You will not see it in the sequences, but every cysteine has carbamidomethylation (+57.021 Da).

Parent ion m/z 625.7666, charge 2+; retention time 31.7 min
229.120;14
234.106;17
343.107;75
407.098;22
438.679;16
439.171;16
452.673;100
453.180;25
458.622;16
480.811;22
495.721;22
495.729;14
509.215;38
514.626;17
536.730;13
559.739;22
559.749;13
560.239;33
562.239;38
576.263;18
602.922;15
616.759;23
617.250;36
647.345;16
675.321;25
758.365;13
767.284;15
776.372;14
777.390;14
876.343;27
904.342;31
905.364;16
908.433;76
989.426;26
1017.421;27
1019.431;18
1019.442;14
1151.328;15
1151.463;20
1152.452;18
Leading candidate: VY[Phospho]YFNHITN - almost certain
Calculated monoisotopic mass: 1249.5169 Da; Share of listed intensity explained: 56%; Cleavages seen: 6 of 8; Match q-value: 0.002; Taxon: Homo sapiens; Neutral mass: 1249.519 Da; Specificity: one end was not made by the enzyme; Order taken from the database: Y3-N5
What each peak is:
  234.106 y2
  343.107 b2
  452.673 b6++
  509.215 b7++
  559.739 b8++
  562.239 internal YFNH
  616.759 precursor-H2O++
  617.250 precursor-NH3++
  767.284 b5
  876.343 a6
  904.342 b6
  908.433 y7
  989.426 a7
  1017.421 b7
  1151.463 y8

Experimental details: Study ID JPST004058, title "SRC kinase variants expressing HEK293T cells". Derived from Homo sapiens. Sample details: strain: HEK293T; material: cell lysate; extract: TiO2 phosphopeptide enrichment. Enzyme used for proteolysis: trypsin.